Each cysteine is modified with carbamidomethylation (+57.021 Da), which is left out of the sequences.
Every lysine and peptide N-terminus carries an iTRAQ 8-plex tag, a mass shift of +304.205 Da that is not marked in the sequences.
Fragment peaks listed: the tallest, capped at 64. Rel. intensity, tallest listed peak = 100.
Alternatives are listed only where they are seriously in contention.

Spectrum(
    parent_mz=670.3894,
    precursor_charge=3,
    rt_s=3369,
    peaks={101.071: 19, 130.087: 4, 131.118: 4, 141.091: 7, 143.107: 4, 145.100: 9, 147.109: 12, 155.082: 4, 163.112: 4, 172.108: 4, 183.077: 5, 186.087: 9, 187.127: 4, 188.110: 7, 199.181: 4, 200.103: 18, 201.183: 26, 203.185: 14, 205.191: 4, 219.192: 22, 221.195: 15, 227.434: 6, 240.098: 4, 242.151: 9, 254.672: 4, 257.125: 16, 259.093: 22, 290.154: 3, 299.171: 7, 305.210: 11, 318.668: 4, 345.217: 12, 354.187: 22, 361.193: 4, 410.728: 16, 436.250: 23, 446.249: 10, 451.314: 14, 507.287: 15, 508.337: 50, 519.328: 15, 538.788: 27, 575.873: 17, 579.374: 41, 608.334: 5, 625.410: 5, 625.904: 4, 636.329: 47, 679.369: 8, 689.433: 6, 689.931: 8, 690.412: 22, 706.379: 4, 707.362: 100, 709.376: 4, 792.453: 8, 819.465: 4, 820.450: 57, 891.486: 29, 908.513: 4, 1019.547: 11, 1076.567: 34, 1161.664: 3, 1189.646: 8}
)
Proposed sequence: MAEAIAQGLIQAGK
ID confidence: 99%
Mods: only the fixed ones
Calculated mass: 2008.1601 Da
Error: -6.8 ppm
Share of listed intensity explained: 62%
Bond coverage: 12 of 13
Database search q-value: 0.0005
Precursor neutral mass: 2008.146 Da
Stretches of unproven order: I10-Q11
Ion assignments:
- imm(Q), 101.071
- int AQ-CO, 172.108
- int QG, 186.087
- int AQ, 200.103
- int IQ, 242.151
- y2²⁺, 254.672
- int AQG, 257.125
- int QGL, 299.171
- whole tag, 305.210
- b1, 436.250
- y1, 451.314
- b2, 507.287
- y2, 508.337
- y3, 579.374
- a3, 608.334
- b3, 636.329
- a4, 679.369
- y4-NH3, 690.412
- b4, 707.362
- a5, 792.453
- b5, 820.450
- b6, 891.486
- b7, 1019.547
- b8, 1076.567
- b9, 1189.646

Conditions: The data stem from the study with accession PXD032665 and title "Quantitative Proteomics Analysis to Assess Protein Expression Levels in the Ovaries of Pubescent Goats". organism=Capra hircus. Experimental condition: strain: Anhui white goat; material: ovary; itraq mix: prepubertal and pubertal ovaries. The peptides come from proteins digested with trypsin. Tandem mass spectra were obtained on Q Exactive HF.